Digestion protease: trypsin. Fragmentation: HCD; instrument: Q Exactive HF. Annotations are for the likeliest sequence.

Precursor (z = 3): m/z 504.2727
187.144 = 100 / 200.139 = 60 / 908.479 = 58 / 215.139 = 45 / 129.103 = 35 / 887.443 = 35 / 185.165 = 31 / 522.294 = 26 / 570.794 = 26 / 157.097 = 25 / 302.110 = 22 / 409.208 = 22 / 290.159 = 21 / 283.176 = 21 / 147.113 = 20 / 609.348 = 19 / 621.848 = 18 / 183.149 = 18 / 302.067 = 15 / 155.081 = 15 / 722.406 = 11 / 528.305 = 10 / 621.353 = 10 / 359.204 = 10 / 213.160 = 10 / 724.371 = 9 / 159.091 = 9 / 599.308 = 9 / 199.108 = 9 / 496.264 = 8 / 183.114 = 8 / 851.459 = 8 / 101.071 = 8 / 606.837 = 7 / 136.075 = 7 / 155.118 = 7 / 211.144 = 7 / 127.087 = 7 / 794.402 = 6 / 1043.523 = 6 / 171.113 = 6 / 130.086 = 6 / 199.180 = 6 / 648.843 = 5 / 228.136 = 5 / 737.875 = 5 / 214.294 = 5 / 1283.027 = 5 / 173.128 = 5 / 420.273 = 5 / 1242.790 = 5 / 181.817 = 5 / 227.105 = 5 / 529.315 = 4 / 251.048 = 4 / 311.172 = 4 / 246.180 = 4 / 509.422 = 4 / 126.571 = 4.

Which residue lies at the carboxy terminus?
That is arginine (R).

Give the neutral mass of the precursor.
The neutral mass is 1509.796 Da, from (m/z − 1.00728) × 3.

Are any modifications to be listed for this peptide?
No modification to report.

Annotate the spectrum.
187.144: a2, 215.139: b2, 887.443: y7, 570.794: y10^2, 609.348: y5, 359.204: y3, 724.371: y6, 599.308: y11^2, 496.264: y4, 136.075: imm(Y), 1043.523: y9, 648.843: y12^2, 311.172: int VGPG

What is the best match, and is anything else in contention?
TLVGPGVYDIHSPR, probability 0.99

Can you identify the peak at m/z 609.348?
Peak m/z 609.348 -> y5: the last 5 residues (IHSPR), charge 1+.

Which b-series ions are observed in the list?
b2.

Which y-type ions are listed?
y3, y4, y5, y6, y7, y9, y10, y11 and y12.